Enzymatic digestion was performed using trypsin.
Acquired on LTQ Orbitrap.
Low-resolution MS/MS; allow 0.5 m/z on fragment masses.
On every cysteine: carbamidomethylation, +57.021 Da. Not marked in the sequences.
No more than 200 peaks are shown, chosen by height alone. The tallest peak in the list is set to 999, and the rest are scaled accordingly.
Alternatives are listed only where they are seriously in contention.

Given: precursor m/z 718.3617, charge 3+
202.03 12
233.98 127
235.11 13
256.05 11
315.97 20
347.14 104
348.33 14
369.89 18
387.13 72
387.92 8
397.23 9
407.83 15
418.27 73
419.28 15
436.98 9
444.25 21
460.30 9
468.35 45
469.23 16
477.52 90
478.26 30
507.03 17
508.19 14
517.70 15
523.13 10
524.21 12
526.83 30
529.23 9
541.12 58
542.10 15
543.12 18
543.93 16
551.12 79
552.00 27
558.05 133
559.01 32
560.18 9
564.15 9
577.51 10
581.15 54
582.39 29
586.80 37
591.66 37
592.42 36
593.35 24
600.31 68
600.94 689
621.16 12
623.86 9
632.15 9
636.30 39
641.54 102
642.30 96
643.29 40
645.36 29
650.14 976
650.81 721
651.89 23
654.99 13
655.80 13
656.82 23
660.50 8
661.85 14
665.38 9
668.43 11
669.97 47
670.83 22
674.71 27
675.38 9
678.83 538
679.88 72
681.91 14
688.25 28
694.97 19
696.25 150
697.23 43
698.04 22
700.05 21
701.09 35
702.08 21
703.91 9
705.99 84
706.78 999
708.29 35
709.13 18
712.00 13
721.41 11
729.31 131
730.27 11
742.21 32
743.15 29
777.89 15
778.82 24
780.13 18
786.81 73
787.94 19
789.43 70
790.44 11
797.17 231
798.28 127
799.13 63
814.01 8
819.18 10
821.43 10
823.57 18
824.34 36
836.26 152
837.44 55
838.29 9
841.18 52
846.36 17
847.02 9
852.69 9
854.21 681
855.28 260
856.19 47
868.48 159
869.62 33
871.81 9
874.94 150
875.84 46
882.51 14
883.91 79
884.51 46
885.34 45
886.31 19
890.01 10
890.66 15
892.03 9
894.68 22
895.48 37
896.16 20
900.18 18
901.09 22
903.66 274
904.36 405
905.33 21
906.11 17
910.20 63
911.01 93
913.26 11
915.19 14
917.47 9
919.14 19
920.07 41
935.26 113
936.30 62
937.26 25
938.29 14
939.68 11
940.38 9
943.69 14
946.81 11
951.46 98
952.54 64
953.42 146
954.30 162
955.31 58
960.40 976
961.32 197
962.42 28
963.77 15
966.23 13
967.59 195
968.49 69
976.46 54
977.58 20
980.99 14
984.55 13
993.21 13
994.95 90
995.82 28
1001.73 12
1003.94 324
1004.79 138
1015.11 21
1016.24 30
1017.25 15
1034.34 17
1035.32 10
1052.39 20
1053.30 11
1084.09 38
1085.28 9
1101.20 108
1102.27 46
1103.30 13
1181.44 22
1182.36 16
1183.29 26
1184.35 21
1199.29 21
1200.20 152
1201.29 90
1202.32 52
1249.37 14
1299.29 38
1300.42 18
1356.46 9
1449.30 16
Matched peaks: 233.98 -> y2, 347.14 -> y3, 387.13 -> b4, 477.52 -> y9++ or b9++, 526.83 -> y10++, 558.05 -> b6, 559.01 -> b6 13C, 581.15 -> y5, 600.31 -> y11++, 600.94 -> b11++, 650.14 -> b12++, 656.82 -> y12++, 678.83 -> b13++, 696.25 -> y6, 697.23 -> y6 13C, 729.31 -> b14++, 797.17 -> y7, 836.26 -> y8-H2O, 837.44 -> y8-H2O 13C, 841.18 -> b8, 854.21 -> y8, 868.48 -> b16++, 874.94 -> y16-H2O++, 883.91 -> y16++, 904.36 -> b17++, 935.26 -> y9-H2O, 951.46 -> b18-H2O++, 953.42 -> y9, 954.30 -> b9, 955.31 -> b9 13C, 960.40 -> b18++, 967.59 -> y18-H2O++, 976.46 -> y18++, 994.95 -> b19-H2O++, 1003.94 -> b19++, 1052.39 -> y10, 1053.30 -> y10 13C, 1101.20 -> b10, 1102.27 -> b10 13C, 1200.20 -> b11, 1201.29 -> b11 13C
Potential peptides:
- NSNAGNPWLFVVGTDYALSK | 0.99
Calculated monoisotopic mass: 2152.0589 Da
Precursor mass error: +2.0 ppm
Intensity explained: 55%
Measured neutral mass: 2152.063 Da
Stretches of unproven order: N1-S2, N3-A4, G5-N6, P7-W8